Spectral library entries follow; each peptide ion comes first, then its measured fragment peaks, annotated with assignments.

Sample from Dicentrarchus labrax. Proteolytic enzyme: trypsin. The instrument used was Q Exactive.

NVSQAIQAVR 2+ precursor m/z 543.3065
84.045 7 Imm-Q-NH3
84.081 6
86.097 26 Imm-L/I
88.040 7
101.071 5 Imm-Q
105.066 5
110.072 4
112.087 5 Imm-R-NH3
117.102 3
120.081 5
127.087 8
129.102 10
130.087 3
136.076 6
141.102 13
147.113 6
158.092 3 y_1-NH3
169.097 16
171.113 3 internal AV
175.119 15 y_1
186.124 100 a_2
199.180 5
201.098 6
214.119 29 b_2
216.098 8 internal SQ
227.175 3
228.135 5
251.150 3
274.187 3 y_2
283.141 4 b_3-H2O
287.135 6 internal SQA
345.224 7 y_3
357.177 3
473.283 15 y_4
482.270 3
586.368 12 y_5
657.404 25 y_6
728.404 6
785.462 11 y_7
872.494 49 y_8
Conf.: 99%

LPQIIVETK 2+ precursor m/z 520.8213
72.081 71 Imm-V
74.061 14 Imm-T
84.045 17 Imm-E-H2O
84.081 24 Imm-K-NH3
86.097 100 Imm-L/I
91.058 9
101.071 15 Imm-Q
102.055 10 Imm-E
104.053 7
110.071 18
120.081 38
129.102 71 y_1-H2O
130.086 18 y_1-NH3
136.076 58
147.113 25 y_1
155.081 8
157.097 11
159.091 7
167.055 16
173.128 8
175.119 11
183.149 11 a_2
189.087 14
197.128 11
211.144 9 b_2
217.082 9
219.149 14
226.118 21 internal PQ
230.081 16
248.160 18 y_2
284.124 7
299.061 34
301.058 12
339.202 11 b_3
345.976 7
455.766 8 y_8-NH3 2+
464.279 27 y_8 2+
476.271 7 y_4
589.355 12 y_5
702.438 12 y_6
Conf.: 99%

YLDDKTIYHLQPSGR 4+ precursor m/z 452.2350
129.102 26
136.076 100 Imm-Y
147.044 5
147.113 4
171.149 7
173.129 17
175.119 7 y_1
187.144 6 internal TI-CO
201.124 6 internal LD-CO
203.122 3
208.616 3 y_4 2+
215.139 3 internal TI
226.118 6 internal QP
229.118 3 internal LD
244.129 4 internal DK
244.166 8
249.160 23 a_2
251.151 3 internal HL
277.154 3 b_2
301.129 6 internal YH
319.172 6 y_3
397.717 7 y_7 2+
399.200 3 y_4-NH3
414.213 6 internal IYH
416.225 48 y_4
479.249 3 y_8 2+
493.752 3
526.273 3 y_5-H2O
527.255 7 y_5-NH3
544.284 13 y_5
549.267 3
570.361 3
586.315 5 y_10 2+
657.367 22 y_6
673.367 3
705.356 17
736.350 3 b_6
789.388 4
794.428 8 y_7
957.490 6 y_8
Conf.: 99%

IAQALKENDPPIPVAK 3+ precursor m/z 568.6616
120.081 6
129.102 41 y_1-H2O
130.086 8 y_1-NH3
147.113 16 y_1
157.134 42 a_2
169.133 8 internal PV-CO
185.128 31 b_2
197.128 12 internal PV
200.103 16 internal AQ
200.139 5 y_2-H2O
211.144 5 internal PI
218.150 30 y_2
242.186 5 internal LK
268.166 11 internal PVA
271.140 13 internal AQA
308.196 7 internal PPI
313.187 16 b_3
361.234 16 y_7 2+
384.223 7 b_4
414.271 91 y_4
487.215 10 internal KEND
527.356 6 y_5
593.368 6
600.299 6
624.407 29 y_6
646.350 5
671.335 13
703.450 5
721.460 100 y_7
751.919 6 y_14-NH3 2+
781.383 8
782.369 16
794.402 5
795.945 5 y_15 2+
799.391 6
870.430 14
983.516 8 b_9
1079.571 8 y_10
1089.559 5
1177.622 6 b_11
Conf.: 99%